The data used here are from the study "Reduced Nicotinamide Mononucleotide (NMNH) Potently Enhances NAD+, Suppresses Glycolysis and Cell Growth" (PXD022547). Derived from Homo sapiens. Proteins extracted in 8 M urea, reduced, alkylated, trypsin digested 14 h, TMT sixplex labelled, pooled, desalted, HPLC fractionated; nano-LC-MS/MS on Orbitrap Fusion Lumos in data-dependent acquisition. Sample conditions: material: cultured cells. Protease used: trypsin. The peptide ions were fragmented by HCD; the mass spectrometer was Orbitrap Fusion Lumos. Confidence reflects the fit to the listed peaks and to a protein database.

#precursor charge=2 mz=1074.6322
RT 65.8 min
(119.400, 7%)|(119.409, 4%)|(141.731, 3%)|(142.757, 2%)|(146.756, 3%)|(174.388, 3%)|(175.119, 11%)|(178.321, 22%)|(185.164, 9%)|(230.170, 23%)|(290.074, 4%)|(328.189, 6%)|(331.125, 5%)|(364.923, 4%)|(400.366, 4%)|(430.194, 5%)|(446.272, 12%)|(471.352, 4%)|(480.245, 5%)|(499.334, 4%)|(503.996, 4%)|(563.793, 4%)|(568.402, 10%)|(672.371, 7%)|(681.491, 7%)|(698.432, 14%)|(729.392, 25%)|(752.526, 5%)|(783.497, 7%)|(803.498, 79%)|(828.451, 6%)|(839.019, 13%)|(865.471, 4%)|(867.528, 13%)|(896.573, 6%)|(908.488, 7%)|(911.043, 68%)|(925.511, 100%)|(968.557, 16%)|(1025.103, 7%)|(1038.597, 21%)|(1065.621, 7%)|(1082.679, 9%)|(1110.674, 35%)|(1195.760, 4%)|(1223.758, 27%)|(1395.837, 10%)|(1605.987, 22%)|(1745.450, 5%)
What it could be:
#1 VLDSGAPIK(tmt)IPVGPETLGR (confidence 0.99)
PTMs: a TMT 6/10/11-plex tag on K9
Theoretical neutral mass: 2147.2517 Da
Precursor error: -0.9 ppm
Backbone bonds with an ion: 14 of 18
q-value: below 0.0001
Source protein: ATP synthase F(1) complex subunit beta, mitochondrial (ATP5F1B, P06576)
Taxon: Homo sapiens
Precursor neutral mass: 2147.250 Da
Fragment ions: y1 175.12, y4 446.27, y6 672.37, y7 729.39, y8 828.45, y9 925.51, y10 1038.60, y11 1395.84, y11 2+ 698.43, y13 1605.99, y13 2+ 803.50, y14 2+ 839.02, y15 2+ 867.53, y16 2+ 911.04, y17 2+ 968.56, y18 2+ 1025.10, b3 328.19, b9 1110.67, b10 1223.76, y9-NH3 908.49, a2 185.16, a9 1082.68, a10 1195.76, p-H2O 2+ 1065.62, int DSGA 331.13, int IK(tmt) 471.35, int PVGPE 480.25, int PIK(tmt) 568.40, int PIK(tmt)I 681.49, cleaved tag 230.17